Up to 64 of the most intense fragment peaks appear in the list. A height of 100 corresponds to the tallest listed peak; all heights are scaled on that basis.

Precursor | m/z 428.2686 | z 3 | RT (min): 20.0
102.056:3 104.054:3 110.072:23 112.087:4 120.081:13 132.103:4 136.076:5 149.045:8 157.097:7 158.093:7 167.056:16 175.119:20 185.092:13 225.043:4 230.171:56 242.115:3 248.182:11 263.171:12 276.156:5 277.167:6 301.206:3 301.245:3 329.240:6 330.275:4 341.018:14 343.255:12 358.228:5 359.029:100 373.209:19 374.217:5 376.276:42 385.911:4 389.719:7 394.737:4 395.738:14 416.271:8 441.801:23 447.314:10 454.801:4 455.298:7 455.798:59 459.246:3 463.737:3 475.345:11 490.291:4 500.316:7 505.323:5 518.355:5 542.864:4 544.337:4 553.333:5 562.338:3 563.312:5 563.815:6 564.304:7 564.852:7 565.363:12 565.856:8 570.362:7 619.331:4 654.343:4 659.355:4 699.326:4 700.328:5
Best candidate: (tmt)-VSHK(tmt)PSGL, probability 98%
Monoisotopic mass: 1281.7811 Da; Error: +2.3 ppm; Share of listed intensity explained: 28%; Bond coverage: 6 of 7; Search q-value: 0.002; Protein: Dual specificity mitogen-activated protein kinase kinase 1 (Map2k1, Q01986); Protein's organism: Rattus norvegicus; Specificity: one end was not made by the enzyme; Order not shown by the fragments: S6-G7
Peak annotations: 455.798 -> b4^2+; 230.171 -> tag ion; 110.072 -> imm. H; 373.209 -> y4; 416.271 -> b2; 329.240 -> b1; 277.167 -> b3^2+; 276.156 -> y3; 553.333 -> b3; 132.103 -> y1; 301.245 -> a1

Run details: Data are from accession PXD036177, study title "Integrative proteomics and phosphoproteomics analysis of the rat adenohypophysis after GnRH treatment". The sample was obtained from Rattus norvegicus. Sample details: material: adenohypophysis; multiplexed conditions: negative control and GnRH (gonadorelin) treated. Enzyme: trypsin. Spectra were recorded on Q Exactive HF using HCD fragmentation.